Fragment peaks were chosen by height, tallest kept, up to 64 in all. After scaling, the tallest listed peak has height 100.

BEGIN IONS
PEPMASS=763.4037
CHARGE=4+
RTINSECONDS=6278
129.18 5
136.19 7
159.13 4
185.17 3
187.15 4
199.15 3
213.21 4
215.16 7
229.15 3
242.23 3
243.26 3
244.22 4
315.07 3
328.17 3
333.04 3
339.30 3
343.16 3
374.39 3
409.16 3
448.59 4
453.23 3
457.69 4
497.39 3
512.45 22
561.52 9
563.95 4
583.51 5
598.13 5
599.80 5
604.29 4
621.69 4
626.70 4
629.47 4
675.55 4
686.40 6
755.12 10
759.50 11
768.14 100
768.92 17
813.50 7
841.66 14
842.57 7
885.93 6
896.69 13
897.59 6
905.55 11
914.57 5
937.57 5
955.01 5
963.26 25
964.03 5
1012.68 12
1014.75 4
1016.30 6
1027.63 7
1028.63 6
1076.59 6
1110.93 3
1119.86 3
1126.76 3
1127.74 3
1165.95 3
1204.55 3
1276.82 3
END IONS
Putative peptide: IKDEDIVTLVDQFPGQSIDFFGALRAR (99%)
Chemical formula: C138H216N36O42
Monoisotopic mass: 3049.5873 Da
Matched intensity: 54%
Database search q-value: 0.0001
Measured neutral mass: 3049.586 Da
Residues the ladder does not order: I1-K2, D3-V7, P14-D19, F20-R27
Identified fragments:
937.57	y8
768.14	y14^2+
512.45	y14^3+
841.66	y15^2+
561.52	y15^3+
905.55	y16^2+
963.26	y17^2+
1012.68	y18^2+
1119.86	y20^2+
242.23	b2
813.50	b7
914.57	b8
1027.63	b9
1126.76	b10
229.15	y2-NH3
497.39	y4-H2O
339.30	b3-H2O
896.69	y16-H2O^2+ or b8-H2O
1028.63	b9 isotope

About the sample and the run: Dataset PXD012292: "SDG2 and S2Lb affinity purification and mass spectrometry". The sample was sourced from Arabidopsis thaliana. Enzymatic digestion was performed using trypsin. Data were collected on Orbitrap Fusion. The fragment scans are low resolution (about ±0.5 m/z).